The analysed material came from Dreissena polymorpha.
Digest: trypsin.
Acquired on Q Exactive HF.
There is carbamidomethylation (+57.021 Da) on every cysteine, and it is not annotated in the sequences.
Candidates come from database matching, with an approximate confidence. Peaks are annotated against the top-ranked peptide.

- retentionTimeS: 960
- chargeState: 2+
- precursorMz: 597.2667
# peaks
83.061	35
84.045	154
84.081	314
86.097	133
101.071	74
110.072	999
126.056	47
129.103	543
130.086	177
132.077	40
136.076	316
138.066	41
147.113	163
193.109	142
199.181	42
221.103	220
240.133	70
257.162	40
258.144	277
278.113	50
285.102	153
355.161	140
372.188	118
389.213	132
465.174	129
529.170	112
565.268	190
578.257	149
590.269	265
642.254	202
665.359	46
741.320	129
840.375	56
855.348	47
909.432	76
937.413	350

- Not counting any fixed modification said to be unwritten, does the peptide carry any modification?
  Yes, the peptide carries oxidation on M2.

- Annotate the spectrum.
  147.113 (y1+); 389.213 (y3+); 665.359 (y5+); 909.432 (y7+); 285.102 (b2+); 529.170 (b4+); 642.254 (b5+); 129.103 (y1-H2O+); 130.086 (y1-NH3+); 257.162 (y2-H2O+); 258.144 (y2-NH3+); 372.188 (y3-NH3+); 221.103 (b2-CH4SO+); 465.174 (b4-CH4SO+); 578.257 (b5-CH4SO+); 741.320 (b6-CH4SO+); 565.268 (prec-CH4SO++); 278.113 (internal YN); 84.045 (immonium E-H2O); 84.081 (immonium K-NH3); 86.097 (immonium L/I); 101.071 (immonium Q); 110.072 (immonium H); 136.076 (immonium Y)

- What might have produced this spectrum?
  {"HM(+15.99)EDIYNQK": "secure"}